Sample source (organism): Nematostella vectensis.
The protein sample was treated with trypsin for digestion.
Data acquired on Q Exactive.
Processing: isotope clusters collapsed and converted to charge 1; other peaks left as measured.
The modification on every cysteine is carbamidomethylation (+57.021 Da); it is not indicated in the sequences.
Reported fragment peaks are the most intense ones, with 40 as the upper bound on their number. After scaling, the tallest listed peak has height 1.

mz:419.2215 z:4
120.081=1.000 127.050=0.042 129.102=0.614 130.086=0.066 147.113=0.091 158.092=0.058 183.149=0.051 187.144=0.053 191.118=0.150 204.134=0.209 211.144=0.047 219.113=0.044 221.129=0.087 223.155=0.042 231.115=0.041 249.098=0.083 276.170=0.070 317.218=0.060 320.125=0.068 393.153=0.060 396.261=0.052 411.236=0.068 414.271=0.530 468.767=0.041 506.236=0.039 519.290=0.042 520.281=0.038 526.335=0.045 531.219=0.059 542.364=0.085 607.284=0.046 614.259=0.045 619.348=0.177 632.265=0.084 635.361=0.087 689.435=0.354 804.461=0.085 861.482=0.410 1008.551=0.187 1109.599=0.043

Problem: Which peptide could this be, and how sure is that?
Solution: NAEHITFGDFKPLGK
Estimated confidence: almost certain

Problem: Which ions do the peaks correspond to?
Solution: 147.11 [y1] | 204.13 [y2] | 317.22 [y3] | 414.27 [y4] | 542.36 [y5] | 689.44 [y6] | 804.46 [y7] | 861.48 [y8] | 1008.55 [y9] | 1109.60 [y10] | 129.10 [y1-H2O] | 130.09 [y1-NH3] | 396.26 [y4-H2O] | 158.09 [a2] | 183.15 [PL-CO internal] | 211.14 [PL internal] | 276.17 [FK internal] | 320.13 [FGD internal] | 120.08 [imm(F)]

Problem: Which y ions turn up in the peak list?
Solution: y1, y2, y3, y4, y5, y6, y7, y8, y9 and y10.

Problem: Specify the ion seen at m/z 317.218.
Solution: That's y3 at m/z 317.218, in other words the last 3 residues (LGK), charge 1+.